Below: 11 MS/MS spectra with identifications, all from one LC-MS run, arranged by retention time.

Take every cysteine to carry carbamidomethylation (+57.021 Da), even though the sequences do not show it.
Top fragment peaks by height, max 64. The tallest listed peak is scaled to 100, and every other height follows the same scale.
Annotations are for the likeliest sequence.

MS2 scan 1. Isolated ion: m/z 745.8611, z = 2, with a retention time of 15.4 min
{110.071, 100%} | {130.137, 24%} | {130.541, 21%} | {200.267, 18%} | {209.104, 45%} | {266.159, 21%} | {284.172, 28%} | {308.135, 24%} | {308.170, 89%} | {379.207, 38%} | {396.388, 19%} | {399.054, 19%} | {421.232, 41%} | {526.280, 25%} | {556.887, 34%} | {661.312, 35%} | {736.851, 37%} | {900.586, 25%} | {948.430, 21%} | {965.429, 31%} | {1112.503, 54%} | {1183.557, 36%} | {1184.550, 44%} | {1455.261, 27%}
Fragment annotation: 110.071 -> imm. H; 209.104 -> internal AH; 266.159 -> y2-18; 284.172 -> y2; 308.170 -> b3; 379.207 -> b4; 421.232 -> y3; 526.280 -> b5; 736.851 -> p-18^2+; 948.430 -> y8-17; 965.429 -> y8; 1112.503 -> y9; 1183.557 -> y10; 1184.550 -> y10 M+1
Peptide: VAHAFEQATDHHK
Confidence in the match: probable
Molecular formula: C65H95N21O20
Order not fixed by the main ion series: V1-H3, E6-D10, H12-K13

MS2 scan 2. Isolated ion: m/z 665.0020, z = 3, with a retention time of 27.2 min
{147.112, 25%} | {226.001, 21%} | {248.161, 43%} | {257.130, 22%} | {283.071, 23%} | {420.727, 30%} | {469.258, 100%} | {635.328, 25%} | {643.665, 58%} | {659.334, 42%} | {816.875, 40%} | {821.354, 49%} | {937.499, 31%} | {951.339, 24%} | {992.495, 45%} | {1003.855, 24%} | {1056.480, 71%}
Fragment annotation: 147.112 -> y1; 248.161 -> y2; 420.727 -> y7^2+; 469.258 -> y8^2+; 643.665 -> p-64^3+; 659.334 -> p-17^3+; 816.875 -> b15^2+; 937.499 -> y8; 1056.480 -> b10
Peptide: M(+15.99)TGAGLRESHPHDVQITK
Confidence in the match: probable
Molecular formula: C83H137N27O28S
Order not fixed by the main ion series: M1-H10, H12-Q15

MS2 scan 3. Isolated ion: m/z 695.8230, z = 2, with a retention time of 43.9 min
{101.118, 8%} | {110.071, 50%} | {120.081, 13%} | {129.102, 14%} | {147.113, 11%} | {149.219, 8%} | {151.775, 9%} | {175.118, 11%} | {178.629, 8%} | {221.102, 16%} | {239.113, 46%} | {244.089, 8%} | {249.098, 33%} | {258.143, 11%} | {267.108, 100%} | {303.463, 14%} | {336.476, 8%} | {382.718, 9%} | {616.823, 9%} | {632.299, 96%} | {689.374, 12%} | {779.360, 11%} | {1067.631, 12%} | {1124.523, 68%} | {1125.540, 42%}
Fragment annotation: 110.071 -> imm. H; 120.081 -> imm. F; 129.102 -> y1-18; 147.113 -> y1; 239.113 -> a2; 249.098 -> b2-18; 258.143 -> y2-17; 267.108 -> b2; 779.360 -> y6; 1124.523 -> y9
Peptide: HEPFTNFQDQK
Confidence in the match: probable
Molecular formula: C62H87N17O20
Order not fixed by the main ion series: H1-E2, P3-T5, N6-Q10

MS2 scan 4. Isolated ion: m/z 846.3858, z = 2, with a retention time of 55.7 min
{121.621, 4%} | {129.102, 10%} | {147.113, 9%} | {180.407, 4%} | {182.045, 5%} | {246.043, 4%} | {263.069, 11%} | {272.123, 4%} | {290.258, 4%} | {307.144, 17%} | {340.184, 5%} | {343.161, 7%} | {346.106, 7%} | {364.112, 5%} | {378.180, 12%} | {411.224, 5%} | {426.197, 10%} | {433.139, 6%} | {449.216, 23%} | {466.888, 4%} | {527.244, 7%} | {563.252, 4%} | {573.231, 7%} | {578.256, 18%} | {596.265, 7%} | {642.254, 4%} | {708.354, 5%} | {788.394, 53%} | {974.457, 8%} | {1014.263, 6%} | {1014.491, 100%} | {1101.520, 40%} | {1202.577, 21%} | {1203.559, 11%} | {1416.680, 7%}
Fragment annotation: 129.102 -> y1-18; 147.113 -> y1; 263.069 -> internal DM(+15.99); 272.123 -> internal GVD; 307.144 -> y2; 340.184 -> internal EPI; 343.161 -> b4; 378.180 -> y3; 411.224 -> internal PIEA; 426.197 -> b5-64; 449.216 -> y4; 527.244 -> b6-64; 573.231 -> b6-18; 578.256 -> y5; 788.394 -> y7; 1014.491 -> y9; 1101.520 -> y10; 1202.577 -> y11
Peptide: AGVDM(+15.99)TSPEPIEAACK
Confidence in the match: secure
Molecular formula: C69H114N18O27S2
Order not fixed by the main ion series: A1-D4, P8-E9, P10-I11

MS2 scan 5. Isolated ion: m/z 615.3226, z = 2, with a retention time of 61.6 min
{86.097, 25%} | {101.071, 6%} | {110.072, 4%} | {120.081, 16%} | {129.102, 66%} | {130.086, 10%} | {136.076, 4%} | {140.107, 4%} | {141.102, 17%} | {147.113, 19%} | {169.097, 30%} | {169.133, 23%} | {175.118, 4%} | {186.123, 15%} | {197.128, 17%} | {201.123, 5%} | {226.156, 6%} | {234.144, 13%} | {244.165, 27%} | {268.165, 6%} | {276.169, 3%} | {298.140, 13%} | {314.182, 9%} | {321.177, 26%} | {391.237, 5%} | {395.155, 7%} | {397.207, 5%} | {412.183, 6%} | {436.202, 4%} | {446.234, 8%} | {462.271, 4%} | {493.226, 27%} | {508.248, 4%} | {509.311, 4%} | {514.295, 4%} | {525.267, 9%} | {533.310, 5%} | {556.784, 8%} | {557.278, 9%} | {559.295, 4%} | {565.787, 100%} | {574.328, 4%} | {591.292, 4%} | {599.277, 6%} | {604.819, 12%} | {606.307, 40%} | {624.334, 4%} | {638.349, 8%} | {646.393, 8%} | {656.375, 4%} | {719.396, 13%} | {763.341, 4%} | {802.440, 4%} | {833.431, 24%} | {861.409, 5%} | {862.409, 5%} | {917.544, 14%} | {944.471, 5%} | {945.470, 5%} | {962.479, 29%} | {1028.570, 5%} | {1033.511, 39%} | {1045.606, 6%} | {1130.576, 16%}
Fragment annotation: 86.097 -> imm. L/I; 129.102 -> y1-18; 130.086 -> y1-17; 141.102 -> internal PA-28; 147.113 -> y1; 169.097 -> internal PA; 169.133 -> a2; 197.128 -> b2; 234.144 -> y2; 268.165 -> b3; 298.140 -> internal PAE; 321.177 -> y3; 397.207 -> b4; 412.183 -> internal PAEN; 436.202 -> y4; 493.226 -> y5; 525.267 -> internal PAENL; 556.784 -> y11-18^2+; 557.278 -> y11-17^2+; 565.787 -> y11^2+; 606.307 -> y6; 624.334 -> b6; 638.349 -> internal PAENLL; 719.396 -> y7; 833.431 -> y8; 944.471 -> y9-18; 945.470 -> y9-18 M+1; 962.479 -> y9; 1033.511 -> y10; 1130.576 -> y11
Peptide: VPAENLLGDSSK
Confidence in the match: secure
Molecular formula: C52H88N14O20
Order not fixed by the main ion series: none

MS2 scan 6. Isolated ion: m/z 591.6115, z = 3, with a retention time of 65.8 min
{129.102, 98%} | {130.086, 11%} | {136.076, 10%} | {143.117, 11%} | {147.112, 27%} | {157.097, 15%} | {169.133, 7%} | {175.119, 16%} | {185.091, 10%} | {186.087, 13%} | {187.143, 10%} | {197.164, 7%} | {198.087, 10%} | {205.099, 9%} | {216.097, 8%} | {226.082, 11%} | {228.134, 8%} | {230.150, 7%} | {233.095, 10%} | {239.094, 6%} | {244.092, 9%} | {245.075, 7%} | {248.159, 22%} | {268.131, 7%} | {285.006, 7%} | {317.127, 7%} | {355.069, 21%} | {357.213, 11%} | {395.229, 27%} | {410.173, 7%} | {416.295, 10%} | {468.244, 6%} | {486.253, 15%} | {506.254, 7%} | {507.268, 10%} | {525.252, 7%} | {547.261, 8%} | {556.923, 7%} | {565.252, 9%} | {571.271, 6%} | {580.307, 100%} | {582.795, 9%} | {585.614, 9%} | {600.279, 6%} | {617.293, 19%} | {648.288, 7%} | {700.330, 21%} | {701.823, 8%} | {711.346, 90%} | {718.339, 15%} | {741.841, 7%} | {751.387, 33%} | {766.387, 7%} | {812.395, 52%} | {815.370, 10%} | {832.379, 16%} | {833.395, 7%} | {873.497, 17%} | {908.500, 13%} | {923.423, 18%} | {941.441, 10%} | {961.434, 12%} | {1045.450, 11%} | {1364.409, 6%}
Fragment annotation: 129.102 -> y1-18; 130.086 -> y1-17; 147.112 -> y1; 186.087 -> internal GQ; 198.087 -> internal TN-18; 205.099 -> internal MT-28; 216.097 -> internal TN; 226.082 -> internal NE-18; 230.150 -> y2-18; 233.095 -> internal MT; 244.092 -> internal NE; 245.075 -> internal DE; 248.159 -> y2; 317.127 -> internal MGQ; 357.213 -> b3; 395.229 -> y3; 468.244 -> b4-18; 486.253 -> b4; 506.254 -> y4-17; 580.307 -> y5; 585.614 -> p-18^3+; 617.293 -> b5; 700.330 -> b6-18; 711.346 -> y6; 718.339 -> b6; 812.395 -> y7; 832.379 -> b7; 923.423 -> y8-18; 941.441 -> y8; 961.434 -> b8; 1045.450 -> b9-17
Peptide: KIDEMTNETMGQFTK
Confidence in the match: secure
Molecular formula: C74H121N19O27S2
Order not fixed by the main ion series: K1-D3, G11-Q12

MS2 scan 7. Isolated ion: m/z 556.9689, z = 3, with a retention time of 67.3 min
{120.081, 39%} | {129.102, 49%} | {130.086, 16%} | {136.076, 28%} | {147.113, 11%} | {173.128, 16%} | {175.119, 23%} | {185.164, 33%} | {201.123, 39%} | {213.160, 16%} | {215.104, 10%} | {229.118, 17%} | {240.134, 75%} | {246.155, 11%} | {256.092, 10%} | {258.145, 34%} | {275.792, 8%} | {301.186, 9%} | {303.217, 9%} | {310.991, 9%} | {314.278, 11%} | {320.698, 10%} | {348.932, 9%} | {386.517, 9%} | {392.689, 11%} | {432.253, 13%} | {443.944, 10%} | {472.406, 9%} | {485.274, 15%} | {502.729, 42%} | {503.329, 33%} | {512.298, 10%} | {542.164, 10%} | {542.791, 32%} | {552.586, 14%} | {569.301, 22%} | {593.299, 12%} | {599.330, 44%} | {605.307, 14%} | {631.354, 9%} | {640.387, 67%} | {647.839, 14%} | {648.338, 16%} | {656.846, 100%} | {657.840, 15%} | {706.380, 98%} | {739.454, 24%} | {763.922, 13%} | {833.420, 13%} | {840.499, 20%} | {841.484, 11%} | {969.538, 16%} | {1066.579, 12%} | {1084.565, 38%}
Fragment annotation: 129.102 -> y1-18; 130.086 -> y1-17; 147.113 -> y1; 173.128 -> internal SI-28; 185.164 -> internal IV-28; 201.123 -> internal SI; 213.160 -> internal IV; 215.104 -> internal VD; 229.118 -> internal DI; 240.134 -> b3-18; 258.145 -> b3; 303.217 -> y2; 320.698 -> y5^2+; 485.274 -> y8^2+; 503.329 -> y4; 542.791 -> y9^2+; 599.330 -> y10^2+; 640.387 -> y5; 647.839 -> y11-18^2+; 648.338 -> y11-17^2+; 656.846 -> y11^2+; 706.380 -> y12^2+; 739.454 -> y6; 840.499 -> y7; 969.538 -> y8; 1084.565 -> y9
Peptide: GSIVDIDETVHSIRK
Confidence in the match: secure
Molecular formula: C71H121N21O25
Order not fixed by the main ion series: G1-I3, S12-I13

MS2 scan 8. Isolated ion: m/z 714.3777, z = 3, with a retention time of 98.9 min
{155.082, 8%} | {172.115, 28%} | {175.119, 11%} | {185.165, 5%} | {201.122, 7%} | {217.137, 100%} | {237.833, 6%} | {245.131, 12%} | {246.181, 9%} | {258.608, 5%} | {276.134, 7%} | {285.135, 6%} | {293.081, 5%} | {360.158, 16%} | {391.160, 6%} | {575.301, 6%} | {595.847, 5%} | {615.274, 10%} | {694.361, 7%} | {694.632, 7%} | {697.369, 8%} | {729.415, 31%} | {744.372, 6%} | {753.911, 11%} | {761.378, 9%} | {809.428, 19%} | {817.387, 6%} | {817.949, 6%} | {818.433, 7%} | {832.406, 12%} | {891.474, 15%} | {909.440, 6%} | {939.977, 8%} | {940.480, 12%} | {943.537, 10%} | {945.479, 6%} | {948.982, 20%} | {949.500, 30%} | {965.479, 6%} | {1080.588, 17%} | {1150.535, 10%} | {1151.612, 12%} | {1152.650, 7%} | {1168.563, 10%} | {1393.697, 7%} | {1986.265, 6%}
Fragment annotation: 217.137 -> a2; 245.131 -> b2; 246.181 -> y2; 276.134 -> internal FQ; 360.158 -> b3; 391.160 -> internal DFQ; 697.369 -> y13^2+; 729.415 -> y7; 753.911 -> y14^2+; 809.428 -> y15-17^2+; 817.949 -> y15^2+; 891.474 -> y16^2+; 939.977 -> y17-18^2+; 940.480 -> y17-17^2+; 943.537 -> y9; 948.982 -> y17^2+; 1080.588 -> y10; 1151.612 -> y11
Peptide: MIDFQINQAHTLPLGSEVK
Confidence in the match: probable
Molecular formula: C95H153N25O29S
Order not fixed by the main ion series: M1-I2, N7-Q8, T11-L12, P13-E17, V18-K19

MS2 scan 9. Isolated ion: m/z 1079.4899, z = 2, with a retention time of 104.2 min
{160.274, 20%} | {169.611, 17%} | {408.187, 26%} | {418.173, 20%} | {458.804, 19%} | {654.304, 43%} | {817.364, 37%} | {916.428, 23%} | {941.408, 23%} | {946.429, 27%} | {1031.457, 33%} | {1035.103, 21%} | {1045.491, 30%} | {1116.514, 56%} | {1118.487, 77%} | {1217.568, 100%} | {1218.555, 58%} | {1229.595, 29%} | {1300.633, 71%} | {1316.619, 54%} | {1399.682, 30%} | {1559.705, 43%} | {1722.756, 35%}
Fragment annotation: 418.173 -> b5-18; 654.304 -> y5; 817.364 -> y6; 916.428 -> y7; 1031.457 -> y8; 1118.487 -> y9; 1217.568 -> y10; 1316.619 -> y11; 1559.705 -> y13; 1722.756 -> y14
Peptide: SAGGYYDQVVSDVYTDYQK
Confidence in the match: secure
Molecular formula: C96H136N22O35
Order not fixed by the main ion series: S1-Y5, D7-Q8, T15-K19

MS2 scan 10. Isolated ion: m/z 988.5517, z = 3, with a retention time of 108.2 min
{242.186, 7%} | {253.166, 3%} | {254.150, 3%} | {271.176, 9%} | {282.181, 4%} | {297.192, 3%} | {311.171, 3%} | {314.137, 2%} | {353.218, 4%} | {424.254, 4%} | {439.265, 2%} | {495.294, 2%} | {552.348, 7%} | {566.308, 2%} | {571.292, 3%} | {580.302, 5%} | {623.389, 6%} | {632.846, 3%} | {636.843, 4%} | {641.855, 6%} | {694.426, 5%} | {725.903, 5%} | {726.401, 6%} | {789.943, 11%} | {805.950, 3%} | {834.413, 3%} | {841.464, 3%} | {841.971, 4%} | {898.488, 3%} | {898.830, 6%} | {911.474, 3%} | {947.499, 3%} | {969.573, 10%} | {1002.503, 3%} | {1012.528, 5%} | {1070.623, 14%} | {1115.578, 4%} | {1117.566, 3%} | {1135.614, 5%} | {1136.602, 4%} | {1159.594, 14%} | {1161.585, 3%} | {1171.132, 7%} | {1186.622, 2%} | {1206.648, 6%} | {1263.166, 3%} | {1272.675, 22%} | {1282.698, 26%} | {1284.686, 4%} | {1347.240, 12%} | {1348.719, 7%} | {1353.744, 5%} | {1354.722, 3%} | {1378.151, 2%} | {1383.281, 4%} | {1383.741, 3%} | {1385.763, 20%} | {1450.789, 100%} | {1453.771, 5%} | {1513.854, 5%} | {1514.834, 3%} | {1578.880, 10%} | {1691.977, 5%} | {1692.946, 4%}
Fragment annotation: 242.186 -> internal IK; 253.166 -> b3-18; 254.150 -> b3-17; 271.176 -> b3; 282.181 -> internal PAL; 297.192 -> internal KPA; 311.171 -> internal AAPA; 314.137 -> internal PDT; 353.218 -> internal APAL; 424.254 -> internal PALAA; 439.265 -> b5; 552.348 -> b6; 571.292 -> b12-18^2+; 580.302 -> b12^2+; 623.389 -> b7; 632.846 -> y12-18^2+; 636.843 -> b13^2+; 641.855 -> y12^2+; 694.426 -> b8; 725.903 -> y14^2+; 726.401 -> y14^2+ M+1; 789.943 -> y15^2+; 805.950 -> b16^2+; 841.464 -> b17^2+; 841.971 -> b17^2+ M+1; 898.488 -> y26^3+; 898.830 -> y26^3+ M+1; 911.474 -> b10; 969.573 -> y9; 1012.528 -> b11; 1070.623 -> y10; 1135.614 -> y21^2+; 1159.594 -> b12; 1171.132 -> y22^2+; 1206.648 -> y23^2+; 1272.675 -> b13; 1282.698 -> y12; 1347.240 -> y26^2+; 1353.744 -> y13; 1385.763 -> b14; 1450.789 -> y14; 1513.854 -> b15; 1578.880 -> y15; 1691.977 -> y16
Peptide: KAAPALAAGCTFIIKPAPDTPLSALELAR
Confidence in the match: secure
Molecular formula: C134H223N35O38S
Order not fixed by the main ion series: K1-A3, P4-A5, G9-C10, P18-D19, P21-R29

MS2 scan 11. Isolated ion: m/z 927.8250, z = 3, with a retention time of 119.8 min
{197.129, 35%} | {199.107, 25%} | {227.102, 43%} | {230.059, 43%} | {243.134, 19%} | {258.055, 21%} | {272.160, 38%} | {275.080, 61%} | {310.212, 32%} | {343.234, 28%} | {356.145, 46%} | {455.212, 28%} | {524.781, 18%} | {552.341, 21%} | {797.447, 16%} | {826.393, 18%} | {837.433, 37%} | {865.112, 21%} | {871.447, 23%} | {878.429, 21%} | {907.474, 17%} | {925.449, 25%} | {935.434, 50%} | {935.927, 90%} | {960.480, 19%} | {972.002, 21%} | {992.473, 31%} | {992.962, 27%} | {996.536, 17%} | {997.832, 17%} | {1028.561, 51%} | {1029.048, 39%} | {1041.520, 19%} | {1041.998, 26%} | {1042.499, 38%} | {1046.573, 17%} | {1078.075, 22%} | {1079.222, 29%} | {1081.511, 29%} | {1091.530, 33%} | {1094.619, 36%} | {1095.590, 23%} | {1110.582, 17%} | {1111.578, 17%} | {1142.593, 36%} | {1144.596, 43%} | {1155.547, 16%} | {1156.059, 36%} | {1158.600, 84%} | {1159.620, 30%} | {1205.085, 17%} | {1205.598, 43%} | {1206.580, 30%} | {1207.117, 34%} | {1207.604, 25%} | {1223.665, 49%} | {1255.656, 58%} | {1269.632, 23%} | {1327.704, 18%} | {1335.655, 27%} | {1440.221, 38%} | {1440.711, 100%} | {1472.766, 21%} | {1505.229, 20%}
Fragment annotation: 272.160 -> b3; 343.234 -> y3; 837.433 -> y22^3+; 907.474 -> y16^2+; 972.002 -> y17^2+; 1028.561 -> y18^2+; 1078.075 -> y19^2+; 1142.593 -> y20^2+; 1158.600 -> y10; 1207.117 -> y21^2+; 1255.656 -> y22^2+; 1472.766 -> y13
Peptide: GLTPEEVLEEVLGEKPDILETM(+15.99)PVK
Confidence in the match: probable
Molecular formula: C123H205N27O43S
Order not fixed by the main ion series: G1-T3, E10-L12, G13-K15, P16-M22, P23-K25

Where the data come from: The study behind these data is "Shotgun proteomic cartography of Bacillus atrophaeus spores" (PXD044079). Species of origin: Bacillus atrophaeus ATCC 9372. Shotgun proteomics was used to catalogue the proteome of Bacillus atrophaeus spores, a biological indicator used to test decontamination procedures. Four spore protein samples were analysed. Conditions of this sample: strain: ATCC 9372; material: spores; extract: SDS-PAGE single band, trypsin digest. Digestion: trypsin. Acquisition was done on Q Exactive HF.